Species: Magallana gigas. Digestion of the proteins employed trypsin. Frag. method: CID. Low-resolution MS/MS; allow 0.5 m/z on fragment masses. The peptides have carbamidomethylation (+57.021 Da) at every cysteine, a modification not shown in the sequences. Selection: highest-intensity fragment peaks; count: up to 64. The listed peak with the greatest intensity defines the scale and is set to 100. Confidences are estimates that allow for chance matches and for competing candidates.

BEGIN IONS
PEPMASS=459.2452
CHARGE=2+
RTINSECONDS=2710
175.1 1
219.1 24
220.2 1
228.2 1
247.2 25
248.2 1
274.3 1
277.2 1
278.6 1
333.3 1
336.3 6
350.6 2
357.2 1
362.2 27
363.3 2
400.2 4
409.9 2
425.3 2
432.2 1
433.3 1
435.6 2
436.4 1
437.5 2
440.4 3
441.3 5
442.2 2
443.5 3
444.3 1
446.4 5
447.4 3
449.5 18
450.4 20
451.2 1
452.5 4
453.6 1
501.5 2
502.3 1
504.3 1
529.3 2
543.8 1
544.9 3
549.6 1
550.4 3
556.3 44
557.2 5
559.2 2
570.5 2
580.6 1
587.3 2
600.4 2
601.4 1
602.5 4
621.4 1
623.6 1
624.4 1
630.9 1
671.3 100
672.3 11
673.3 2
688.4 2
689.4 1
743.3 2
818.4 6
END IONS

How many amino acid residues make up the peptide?
It contains 8 residues.

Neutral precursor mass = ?
916.476 Da, found by subtracting 1.00728 from the m/z and multiplying the difference by 2.

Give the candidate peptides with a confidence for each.
1. VFDPNAVR, probability 0.99

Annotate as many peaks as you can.
| m/z | ion |
|---|---|
| 219.1 | a2 |
| 247.2 | b2 |
| 336.3 | y6^2 |
| 362.2 | b3 |
| 363.3 | b3+i |
| 409.9 | y7^2 |
| 450.4 | precursor-H2O^2 |
| 556.3 | y5 |
| 557.2 | y5+i |
| 671.3 | y6 |
| 672.3 | y6+i |
| 818.4 | y7 |

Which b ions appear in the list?
b2 and b3.

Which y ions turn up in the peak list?
y5, y6 and y7.

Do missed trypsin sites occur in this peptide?
Zero missed sites.

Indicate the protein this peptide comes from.
Calponin-homology (CH) domain-containing protein (A0A8W8IQJ7), residues 527 to 534 (other genes whose proteins hold it: 2).